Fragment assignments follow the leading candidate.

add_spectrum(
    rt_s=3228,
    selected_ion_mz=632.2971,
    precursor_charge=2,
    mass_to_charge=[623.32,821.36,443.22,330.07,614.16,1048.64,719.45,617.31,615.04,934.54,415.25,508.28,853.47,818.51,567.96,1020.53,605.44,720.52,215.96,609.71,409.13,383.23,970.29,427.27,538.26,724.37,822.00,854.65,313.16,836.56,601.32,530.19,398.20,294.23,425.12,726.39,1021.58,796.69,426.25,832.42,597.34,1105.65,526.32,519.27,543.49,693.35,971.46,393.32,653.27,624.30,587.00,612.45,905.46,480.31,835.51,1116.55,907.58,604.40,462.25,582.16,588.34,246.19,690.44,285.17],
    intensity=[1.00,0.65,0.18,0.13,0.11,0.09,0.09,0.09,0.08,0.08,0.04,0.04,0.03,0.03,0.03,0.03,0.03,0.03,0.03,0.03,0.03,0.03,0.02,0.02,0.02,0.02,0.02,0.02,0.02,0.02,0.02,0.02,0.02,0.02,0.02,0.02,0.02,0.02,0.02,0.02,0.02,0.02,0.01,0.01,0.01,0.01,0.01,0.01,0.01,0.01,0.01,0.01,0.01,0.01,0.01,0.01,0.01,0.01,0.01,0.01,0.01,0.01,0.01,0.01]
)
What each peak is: 623.32 prec-H2O++, 821.36 y7+, 443.22 b4+, 330.07 b3+, 1048.64 y9+, 934.54 y8+, 415.25 a4+, 215.96 b2+, 409.13 y3+, 970.29 b9+, 538.26 y4+, 724.37 y6+, 313.16 b3-NH3+, 971.46 b9+ isotope
Leading candidate: [Carbamidomethyl]-TGNLPADEDFK, likely

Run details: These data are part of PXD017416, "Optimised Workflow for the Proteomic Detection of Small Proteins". The origin of the sample is Bacillus subtilis subsp. subtilis str. 168. Proteolytic enzyme: trypsin. Method used for fragmentation: CID. Expect fragment mass errors of up to 0.5 m/z.